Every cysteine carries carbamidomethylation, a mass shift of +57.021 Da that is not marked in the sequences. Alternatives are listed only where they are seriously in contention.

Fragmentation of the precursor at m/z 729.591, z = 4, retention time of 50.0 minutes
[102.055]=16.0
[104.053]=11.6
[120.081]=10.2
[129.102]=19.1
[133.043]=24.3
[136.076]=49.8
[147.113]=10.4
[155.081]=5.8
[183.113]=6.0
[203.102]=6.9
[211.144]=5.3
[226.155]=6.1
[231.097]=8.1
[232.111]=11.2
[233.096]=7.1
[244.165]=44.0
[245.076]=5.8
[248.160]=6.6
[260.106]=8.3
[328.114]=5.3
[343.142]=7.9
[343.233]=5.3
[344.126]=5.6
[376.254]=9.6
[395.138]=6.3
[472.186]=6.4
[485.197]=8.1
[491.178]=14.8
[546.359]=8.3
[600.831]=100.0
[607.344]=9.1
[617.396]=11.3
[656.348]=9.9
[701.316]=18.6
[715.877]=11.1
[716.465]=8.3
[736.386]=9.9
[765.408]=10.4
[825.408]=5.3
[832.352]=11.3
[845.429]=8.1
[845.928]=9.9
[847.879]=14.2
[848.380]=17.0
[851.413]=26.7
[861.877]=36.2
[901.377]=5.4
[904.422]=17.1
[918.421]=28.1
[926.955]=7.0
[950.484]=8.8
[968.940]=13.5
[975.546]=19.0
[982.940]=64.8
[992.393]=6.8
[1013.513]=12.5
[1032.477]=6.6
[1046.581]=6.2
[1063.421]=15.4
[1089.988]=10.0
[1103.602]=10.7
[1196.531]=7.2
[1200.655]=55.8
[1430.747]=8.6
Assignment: MTEEPLMCAYCVTEPGAGSDVAGIKTK, probability 0.99
PTMs: only the fixed ones | Molecular formula: C122H199N31O43S4 | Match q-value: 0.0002 | From protein: Medium-chain specific acyl-CoA dehydrogenase, mitochondrial (ACADM, P11310) | Protein positions: 149-175 | Taxon: Homo sapiens | Measured neutral mass: 2914.335 Da
What each peak is:
y(1) 147.113
y(2) 248.160
y(3) 376.254
y(5) 546.359
y(6) 617.396
y(7) 716.465
y(10) 975.546
y(11) 1046.581
y(12) 1103.602
y(13) 1200.655
y(13)++ 600.831
y(15) 1430.747
y(15)++ 715.877
y(16)++ 765.408
y(17)++ 845.429
y(18)++ 926.955
b(2) 233.096
b(4) 491.178
b(6) 701.316
b(7) 832.352
b(8) 992.393
b(9) 1063.421
y(1)-H2O 129.102
y(14)-H2O++ 656.348
b(3)-H2O 344.126
PG internal 155.081
TE-CO internal 203.102
PL internal 211.144
TE internal 231.097
CV-CO internal 232.111
CV internal 260.106
IKT internal 343.233
CAY internal 395.138
PGAGSD internal 485.197
Imm-E 102.055
Imm-M 104.053
Imm-C(cam) 133.043
Imm-Y 136.076
y(17)++ iso1 845.928

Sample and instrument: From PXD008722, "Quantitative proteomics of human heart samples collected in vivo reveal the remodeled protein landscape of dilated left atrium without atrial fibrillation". Origin (species): Homo sapiens. Recorded for this sample: material: right atrium biopsy; clinical group: mitral valve regurgitation; fraction: 12. Protease used: trypsin. Precursors were fragmented using HCD; instrument: Q Exactive.